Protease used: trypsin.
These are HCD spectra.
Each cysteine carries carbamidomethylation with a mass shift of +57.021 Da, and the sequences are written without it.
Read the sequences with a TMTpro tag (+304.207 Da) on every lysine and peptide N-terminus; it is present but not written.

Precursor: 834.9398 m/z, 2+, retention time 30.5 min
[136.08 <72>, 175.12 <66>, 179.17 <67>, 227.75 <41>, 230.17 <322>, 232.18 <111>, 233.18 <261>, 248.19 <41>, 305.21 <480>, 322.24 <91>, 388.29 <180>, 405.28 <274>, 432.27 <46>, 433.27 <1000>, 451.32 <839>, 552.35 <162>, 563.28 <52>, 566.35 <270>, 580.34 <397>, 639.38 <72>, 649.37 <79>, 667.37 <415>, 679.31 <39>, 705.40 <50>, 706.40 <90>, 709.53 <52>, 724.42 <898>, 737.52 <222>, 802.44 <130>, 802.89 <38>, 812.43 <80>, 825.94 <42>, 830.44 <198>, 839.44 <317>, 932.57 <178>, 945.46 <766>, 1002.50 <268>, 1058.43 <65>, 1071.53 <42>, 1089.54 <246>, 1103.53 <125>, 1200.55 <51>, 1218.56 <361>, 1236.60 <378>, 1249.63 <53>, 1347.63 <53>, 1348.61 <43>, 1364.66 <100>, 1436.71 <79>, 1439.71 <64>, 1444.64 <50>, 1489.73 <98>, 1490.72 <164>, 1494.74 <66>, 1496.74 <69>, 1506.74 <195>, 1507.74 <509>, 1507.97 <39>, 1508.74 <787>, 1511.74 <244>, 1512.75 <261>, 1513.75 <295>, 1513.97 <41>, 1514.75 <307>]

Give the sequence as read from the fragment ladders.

From precursor m/z 834.9398 and charge 2+, the neutral mass comes to 1667.865 Da.

From the C-terminus, the y series, with water plus one proton (19.018) as its origin:
y1 451.32: +432.30 = K(+304.21)
y2 566.35: +115.03 = D
y4 724.42: +158.07 = possibly A + S, or G + T (order not shown)
y5 839.44: +115.02 = D
y7 1089.54: +250.10 = possibly S + Y (order not shown)
y8 1236.60: +147.06 = F
Spacing between the final y ion and MH+: 432.27 = Q with the terminal +304.21

For the b series, read from the N-terminus and start from a proton (1.007):
b1 433.27: +432.26 = Q with the terminal +304.21
b2 580.34: +147.07 = F
b3 667.37: +87.03 = S
b4 830.44: +163.07 = Y
b5 945.46: +115.02 = D
b7 1103.53: +158.07 = possibly A + S, or G + T (order not shown)
b8 1218.56: +115.03 = D
Going from the last b ion to the whole peptide (MH+ minus water): 432.30 = K(+304.21)

Partial sequence: QFSYD[gap 158.07]DK.

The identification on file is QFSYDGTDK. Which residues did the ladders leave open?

GT weighs 158.069, for the gap of 158.07.
Calculated mass 1667.865 Da; observed 1667.865 Da.

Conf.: 99%
Fragment ions: 136.08 = immonium Y | 305.21 = cleaved tag | 405.28 = a1 | 433.27 = b1 | 451.32 = y1 | 552.35 = a2 | 566.35 = y2 | 580.34 = b2 | 639.38 = a3 | 649.37 = b3-H2O | 667.37 = b3 | 706.40 = y4-H2O | 724.42 = y4 | 802.44 = a4 | 812.43 = b4-H2O | 825.94 = prec-H2O^2+ | 830.44 = b4 | 839.44 = y5 | 945.46 = b5 | 1071.53 = y7-H2O | 1089.54 = y7 | 1103.53 = b7 | 1200.55 = b8-H2O | 1218.56 = b8 | 1236.60 = y8